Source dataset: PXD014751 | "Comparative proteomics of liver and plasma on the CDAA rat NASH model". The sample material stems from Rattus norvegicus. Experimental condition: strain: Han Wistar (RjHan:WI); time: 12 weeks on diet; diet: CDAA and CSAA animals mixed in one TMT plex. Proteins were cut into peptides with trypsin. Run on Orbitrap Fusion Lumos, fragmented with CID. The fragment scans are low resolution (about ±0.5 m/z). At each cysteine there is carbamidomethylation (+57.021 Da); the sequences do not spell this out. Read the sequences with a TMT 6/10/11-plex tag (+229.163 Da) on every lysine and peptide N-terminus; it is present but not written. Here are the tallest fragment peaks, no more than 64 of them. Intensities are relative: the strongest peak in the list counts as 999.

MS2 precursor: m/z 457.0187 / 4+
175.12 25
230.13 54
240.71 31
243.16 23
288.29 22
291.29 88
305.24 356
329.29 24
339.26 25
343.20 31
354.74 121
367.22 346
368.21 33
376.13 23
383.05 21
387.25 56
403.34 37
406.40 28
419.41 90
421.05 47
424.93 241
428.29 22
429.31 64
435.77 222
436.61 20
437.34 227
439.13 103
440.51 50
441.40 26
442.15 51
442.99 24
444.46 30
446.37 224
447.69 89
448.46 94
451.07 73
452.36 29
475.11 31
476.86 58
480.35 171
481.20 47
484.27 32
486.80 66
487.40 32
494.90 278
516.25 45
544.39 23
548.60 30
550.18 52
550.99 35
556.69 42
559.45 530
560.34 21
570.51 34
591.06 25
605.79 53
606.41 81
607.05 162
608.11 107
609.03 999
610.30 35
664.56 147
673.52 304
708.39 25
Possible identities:
1) HIEVEDKEVLR 0.99
Explained intensity: 59%; Bonds covered: 9 of 10; Protein match: Poly [ADP-ribose] polymerase (Parp14, F1LZ05); Position in protein: 593-603; Protein's organism: Rattus norvegicus; Observed mass: 1824.046 Da; Stretches of unproven order: D6-K7
Peaks accounted for: 175.12 y(1), 288.29 y(2), 305.24 b(3)^2, 339.26 a(1), 354.74 b(4)^2, 367.22 b(1), 368.21 b(1) 13C, 387.25 y(3), 419.41 b(5)^2, 437.34 y(5)^2 or b(7)^3, 480.35 b(2), 481.20 b(2) 13C, 494.90 y(6)^2, 516.25 y(4), 559.45 y(7)^2, 609.03 y(8)^2, 664.56 y(9)-H2O^2, 673.52 y(9)^2, 708.39 b(4)